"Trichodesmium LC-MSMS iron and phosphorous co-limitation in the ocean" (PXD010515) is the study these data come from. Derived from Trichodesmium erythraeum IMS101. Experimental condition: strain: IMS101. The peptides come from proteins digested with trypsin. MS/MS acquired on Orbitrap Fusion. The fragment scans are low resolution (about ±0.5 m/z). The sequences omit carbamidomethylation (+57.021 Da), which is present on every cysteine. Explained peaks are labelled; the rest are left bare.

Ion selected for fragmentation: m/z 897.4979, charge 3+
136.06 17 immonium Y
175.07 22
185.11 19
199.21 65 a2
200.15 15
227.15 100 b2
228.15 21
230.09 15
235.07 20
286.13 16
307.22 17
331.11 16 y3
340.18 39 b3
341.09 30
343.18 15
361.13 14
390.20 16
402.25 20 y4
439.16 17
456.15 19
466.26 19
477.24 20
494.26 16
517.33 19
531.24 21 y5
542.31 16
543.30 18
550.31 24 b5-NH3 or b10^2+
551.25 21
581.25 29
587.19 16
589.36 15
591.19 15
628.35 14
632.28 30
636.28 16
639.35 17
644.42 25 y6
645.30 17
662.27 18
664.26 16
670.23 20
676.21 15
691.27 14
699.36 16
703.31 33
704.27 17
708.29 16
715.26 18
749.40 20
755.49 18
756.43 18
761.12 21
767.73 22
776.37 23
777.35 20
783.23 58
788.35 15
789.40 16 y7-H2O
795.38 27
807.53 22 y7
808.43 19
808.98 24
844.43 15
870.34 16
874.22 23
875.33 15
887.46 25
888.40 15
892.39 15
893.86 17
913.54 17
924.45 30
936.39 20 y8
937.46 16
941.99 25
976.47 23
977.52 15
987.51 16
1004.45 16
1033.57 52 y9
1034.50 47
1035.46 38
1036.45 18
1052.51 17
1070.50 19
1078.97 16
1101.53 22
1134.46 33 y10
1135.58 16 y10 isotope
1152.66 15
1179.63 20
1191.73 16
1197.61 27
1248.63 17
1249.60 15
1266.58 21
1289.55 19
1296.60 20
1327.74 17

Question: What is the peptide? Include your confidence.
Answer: LLIINSPHNPTGSVLTPEYLEAIAK [confident]

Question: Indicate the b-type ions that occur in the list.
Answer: b2 and b3.